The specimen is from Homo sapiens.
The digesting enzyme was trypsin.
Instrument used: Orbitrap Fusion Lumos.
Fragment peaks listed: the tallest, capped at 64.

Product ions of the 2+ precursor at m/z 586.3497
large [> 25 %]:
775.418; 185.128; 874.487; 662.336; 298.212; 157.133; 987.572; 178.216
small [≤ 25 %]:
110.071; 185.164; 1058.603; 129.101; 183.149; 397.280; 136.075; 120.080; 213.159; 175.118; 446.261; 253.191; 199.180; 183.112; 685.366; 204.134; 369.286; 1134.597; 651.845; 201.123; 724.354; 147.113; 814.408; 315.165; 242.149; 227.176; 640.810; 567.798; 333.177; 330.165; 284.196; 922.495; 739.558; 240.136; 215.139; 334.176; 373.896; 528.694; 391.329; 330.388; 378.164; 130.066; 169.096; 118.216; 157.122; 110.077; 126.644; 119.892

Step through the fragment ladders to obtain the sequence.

A neutral mass of 1170.685 Da follows from the precursor at m/z 586.3497 with charge 2+.

In the y series, reading runs from the C-terminus and begins at water plus a proton (19.018):
y1 147.113: +128.095 = K
y2 204.134: +57.021 = G
y3 333.177: +129.043 = E
y4 446.261: +113.084 = L/I
y6 662.336: +216.075 = a gap consistent with D + T, or E + S
y7 775.418: +113.082 = L/I
y8 874.487: +99.069 = V
y9 987.572: +113.085 = L/I
y10 1058.603: +71.031 = A
What remains between the final y ion and the whole peptide (MH+)? 113.09 = L/I

b ladder as read from the N-terminus, with a proton (1.007) as the base:
b2 185.128: +184.121 = a gap consistent with A + L/I
b3 298.212: +113.084 = L/I
b4 397.280: +99.068 = V

Result: LALVL[gap 216.075]LEGK, incomplete where a mass is shown. I and L are not distinguished.

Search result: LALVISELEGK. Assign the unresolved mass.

216.075 = SE (calculated 216.075)
Its calculated mass is 1170.686 Da, and the precursor gives 1170.685.

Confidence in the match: 99%
Annotated peaks: 147.113 y1, 204.134 y2, 333.177 y3, 446.261 y4, 662.336 y6, 775.418 y7, 874.487 y8, 987.572 y9, 1058.603 y10, 185.128 b2, 298.212 b3, 397.280 b4, 129.101 y1-H2O, 315.165 y3-H2O, 157.133 a2, 369.286 a4, 183.112 int. IS-H2O, 185.164 int. LV-CO, 201.123 int. IS, 213.159 int. LV, 284.196 int. ALV, 330.165 int. ISE